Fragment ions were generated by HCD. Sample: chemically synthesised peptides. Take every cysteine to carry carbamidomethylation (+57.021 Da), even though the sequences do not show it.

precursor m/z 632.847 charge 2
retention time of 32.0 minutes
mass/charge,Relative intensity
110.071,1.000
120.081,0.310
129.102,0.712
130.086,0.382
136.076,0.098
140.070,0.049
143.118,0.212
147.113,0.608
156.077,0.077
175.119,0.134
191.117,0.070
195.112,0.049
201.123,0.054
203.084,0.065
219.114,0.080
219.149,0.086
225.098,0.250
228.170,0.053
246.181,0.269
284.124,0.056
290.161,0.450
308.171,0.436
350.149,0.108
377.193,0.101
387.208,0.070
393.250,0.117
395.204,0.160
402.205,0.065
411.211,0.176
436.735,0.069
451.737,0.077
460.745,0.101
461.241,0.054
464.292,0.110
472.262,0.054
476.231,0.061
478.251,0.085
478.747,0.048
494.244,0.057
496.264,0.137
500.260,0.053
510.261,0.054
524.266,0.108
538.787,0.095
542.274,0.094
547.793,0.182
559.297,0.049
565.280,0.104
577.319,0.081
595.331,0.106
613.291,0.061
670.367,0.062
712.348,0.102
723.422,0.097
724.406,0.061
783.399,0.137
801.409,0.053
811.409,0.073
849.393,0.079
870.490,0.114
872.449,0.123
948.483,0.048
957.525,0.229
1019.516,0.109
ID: GLHSFKMAFVK, 0.99
Modified residues: none
Chemical formula: C60H93N15O13S
Intensity explained: 76%
Backbone bonds with an ion: 9 of 10
Order not fixed by the main ion series: G1-L2
What each peak is:
- y1, 147.113
- y2, 246.181
- y3, 393.250
- y4, 464.292
- y5, 595.331
- y6, 723.422
- y7, 870.490
- y8, 957.525
- y9++, 547.793
- b3, 308.171
- b4, 395.204
- b5, 542.274
- b6, 670.367
- b7, 801.409
- b8, 872.449
- b9, 1019.516
- b9++, 510.261
- y1-H2O, 129.102
- y1-NH3, 130.086
- y2-H2O, 228.170
- y9-H2O++, 538.787
- b3-H2O, 290.161
- b4-H2O, 377.193
- b5-H2O, 524.266
- b7-H2O, 783.399
- a2, 143.118
- AF-CO internal, 191.117
- MA internal, 203.084
- AF internal, 219.114
- HS internal, 225.098
- FKMA internal, 478.251
- SFKM internal, 494.244
- HSFK internal, 500.260
- imm. H, 110.071
- imm. F, 120.081